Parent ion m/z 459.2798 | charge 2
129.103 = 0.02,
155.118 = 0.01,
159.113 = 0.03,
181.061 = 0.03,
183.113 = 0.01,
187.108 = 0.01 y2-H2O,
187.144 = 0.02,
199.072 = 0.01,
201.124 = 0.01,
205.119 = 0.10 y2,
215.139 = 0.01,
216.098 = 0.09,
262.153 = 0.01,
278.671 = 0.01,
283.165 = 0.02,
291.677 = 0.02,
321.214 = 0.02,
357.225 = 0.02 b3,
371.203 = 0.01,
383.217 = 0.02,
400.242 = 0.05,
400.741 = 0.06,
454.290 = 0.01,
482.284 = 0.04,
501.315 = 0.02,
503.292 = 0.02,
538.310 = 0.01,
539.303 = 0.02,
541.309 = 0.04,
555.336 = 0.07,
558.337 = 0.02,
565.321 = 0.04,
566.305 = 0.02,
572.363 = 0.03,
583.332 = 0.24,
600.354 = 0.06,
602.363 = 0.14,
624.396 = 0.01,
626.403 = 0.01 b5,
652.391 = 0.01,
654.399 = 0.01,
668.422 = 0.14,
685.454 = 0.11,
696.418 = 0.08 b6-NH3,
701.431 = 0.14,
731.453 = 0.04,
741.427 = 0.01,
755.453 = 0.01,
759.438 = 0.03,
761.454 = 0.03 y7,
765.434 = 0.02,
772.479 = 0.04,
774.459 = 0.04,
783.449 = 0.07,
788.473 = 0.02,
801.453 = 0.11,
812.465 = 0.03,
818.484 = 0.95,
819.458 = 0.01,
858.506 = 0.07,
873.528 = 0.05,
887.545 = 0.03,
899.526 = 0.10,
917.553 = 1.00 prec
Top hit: RVTRLSVS (confidence 0.60); or something unlisted (confidence 0.40)
Precursor neutral mass: 916.545 Da

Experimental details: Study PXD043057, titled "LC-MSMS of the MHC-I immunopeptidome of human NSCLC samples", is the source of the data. The sample was taken from Homo sapiens. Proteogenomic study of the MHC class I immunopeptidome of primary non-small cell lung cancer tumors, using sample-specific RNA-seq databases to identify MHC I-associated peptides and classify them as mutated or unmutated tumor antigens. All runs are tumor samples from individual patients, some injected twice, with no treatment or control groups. Conditions of this sample: material: lung tumor tissue; clinical group: non-small cell lung carcinoma; extract: MHC class I immunoprecipitation (W6/32), eluted peptides. No digest: the peptides were measured without adding a protease. Mass spectrometer: orbitrap.